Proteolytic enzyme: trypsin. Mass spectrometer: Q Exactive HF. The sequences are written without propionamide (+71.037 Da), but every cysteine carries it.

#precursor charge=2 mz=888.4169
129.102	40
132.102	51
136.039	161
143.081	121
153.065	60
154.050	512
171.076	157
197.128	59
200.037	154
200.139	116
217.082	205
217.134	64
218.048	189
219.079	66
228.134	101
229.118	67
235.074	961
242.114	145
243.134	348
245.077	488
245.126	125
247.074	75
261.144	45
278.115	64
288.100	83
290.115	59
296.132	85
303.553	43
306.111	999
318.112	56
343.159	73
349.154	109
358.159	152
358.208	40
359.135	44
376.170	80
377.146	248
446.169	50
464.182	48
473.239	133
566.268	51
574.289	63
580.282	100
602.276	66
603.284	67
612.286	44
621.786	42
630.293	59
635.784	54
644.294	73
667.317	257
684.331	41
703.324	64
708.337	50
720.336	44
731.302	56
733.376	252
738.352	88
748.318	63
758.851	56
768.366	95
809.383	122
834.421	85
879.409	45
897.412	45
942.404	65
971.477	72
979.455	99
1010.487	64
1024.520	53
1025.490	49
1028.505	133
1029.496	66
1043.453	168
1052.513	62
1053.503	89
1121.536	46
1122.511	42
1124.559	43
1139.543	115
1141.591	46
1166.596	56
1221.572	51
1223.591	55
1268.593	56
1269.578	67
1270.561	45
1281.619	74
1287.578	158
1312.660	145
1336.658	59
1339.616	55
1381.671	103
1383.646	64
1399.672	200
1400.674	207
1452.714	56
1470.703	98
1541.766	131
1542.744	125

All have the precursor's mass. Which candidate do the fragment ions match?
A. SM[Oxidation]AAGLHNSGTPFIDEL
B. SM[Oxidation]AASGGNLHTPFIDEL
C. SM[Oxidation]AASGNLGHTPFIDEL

Best fit: C

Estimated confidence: firm, 99%
Fragment assignments:
132.102 y1
143.081 AA internal
171.076 b2-CH4SO
200.139 NL-CO internal
217.082 DE-CO internal
217.134 PF-CO internal
219.079 M[Oxidation]A internal
228.134 NL internal
229.118 ID internal
235.074 b2
242.114 b3-CH4SO
243.134 y2-H2O
245.077 DE internal
245.126 PF internal
261.144 y2
278.115 a3
288.100 b3-H2O
290.115 M[Oxidation]AA internal
306.111 b3
349.154 a4
358.159 y3-H2O
359.135 b4-H2O
376.170 y3
377.146 b4
446.169 b5-H2O
464.182 b5
473.239 PFID internal
635.784 b13-NH3 2+
644.294 b13 2+
684.331 b8-CH4SO
720.336 a8
731.302 b8-NH3
733.376 y6
748.318 b8
834.421 y7
879.409 precursor-H2O 2+
942.404 b10
971.477 y8
979.455 b11-CH4SO
1010.487 y9-H2O
1028.505 y9
1043.453 b11
1122.511 b12-H2O
1141.591 y10
1269.578 b13-H2O
1270.561 b13-NH3
1287.578 b13
1312.660 y12
1336.658 b14-CH4SO
1381.671 y13-H2O
1383.646 b14-NH3
1399.672 y13
1400.674 b14
1452.714 y14-H2O
1470.703 y14
1541.766 y15